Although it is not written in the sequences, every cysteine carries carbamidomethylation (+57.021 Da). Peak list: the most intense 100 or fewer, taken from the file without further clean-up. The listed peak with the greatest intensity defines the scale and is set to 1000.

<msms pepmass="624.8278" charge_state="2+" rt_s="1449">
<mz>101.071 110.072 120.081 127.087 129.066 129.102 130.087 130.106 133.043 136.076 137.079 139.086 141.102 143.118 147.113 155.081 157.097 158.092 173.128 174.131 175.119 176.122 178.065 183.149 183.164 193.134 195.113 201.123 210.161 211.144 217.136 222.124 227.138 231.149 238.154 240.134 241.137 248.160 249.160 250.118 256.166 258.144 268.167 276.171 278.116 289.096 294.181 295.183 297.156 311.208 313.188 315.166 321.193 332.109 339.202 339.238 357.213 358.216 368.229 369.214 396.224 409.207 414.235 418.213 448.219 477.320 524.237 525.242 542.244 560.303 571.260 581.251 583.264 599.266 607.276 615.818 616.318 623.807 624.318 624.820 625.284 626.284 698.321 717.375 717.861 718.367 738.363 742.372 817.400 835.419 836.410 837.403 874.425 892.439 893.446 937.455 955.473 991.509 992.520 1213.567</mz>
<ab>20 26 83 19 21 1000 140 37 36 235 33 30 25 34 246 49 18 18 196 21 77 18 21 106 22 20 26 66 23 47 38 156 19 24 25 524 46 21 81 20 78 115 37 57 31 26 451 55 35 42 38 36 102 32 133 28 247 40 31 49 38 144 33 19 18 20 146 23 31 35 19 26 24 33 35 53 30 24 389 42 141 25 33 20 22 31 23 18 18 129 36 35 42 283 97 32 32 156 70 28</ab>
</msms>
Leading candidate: EKVGPLTN[+0.9840]DFK, 0.99
Formula: C56H89N13O19; Theoretical neutral mass: 1247.6398 Da; Error: +1.0 ppm; Bonds covered: 9 of 10
Labelled peaks: immonium F (120.08), int(GP-28) (127.09), y1-18 (129.10), y1-17 (130.09), y1-18 isotope (130.11), y1 (147.11), int(GP) (155.08), int(VG) (157.10), int(PL-28) (183.15), int(PL) (211.14), b2-18 (240.13), b2-18 isotope (241.14), b2 (258.14), int(GPL) (268.17), y2-18 (276.17), y2 (294.18), y2 isotope (295.18), int(TN[+0.9840]D) (332.11), b3-18 (339.20), b3 (357.21), b3 isotope (358.22), int(GPLT) (369.21), b4-18 (396.22), y3 (409.21), b4 (414.24), y7^2+ (418.21), y4 (524.24), y4 isotope (525.24), int(PLTN[+0.9840]D) (542.24), y10^2+ (560.30), y5-18 (607.28), parent-18^2+ (615.82), parent-18^2+ isotope (616.32), y6 (738.36), y7 (835.42), y8-18 (874.43), y8 (892.44), y8 isotope (893.45), b9-18 (937.46), b9 (955.47), y9 (991.51), y9 isotope (992.52)

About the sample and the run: Origin (species): Salmo salar. Serum diluted in Tris/SDS buffer, reduced with DTT, FASP clean-up, iodoacetamide alkylation, trypsin digestion, C18 StageTip desalting; 60 min C18 nanoLC gradient, Q Exactive data-dependent top-12 HCD, label-free. Proteins were subjected to digestion with trypsin. Note that the data were acquired on Q Exactive with HCD fragmentation.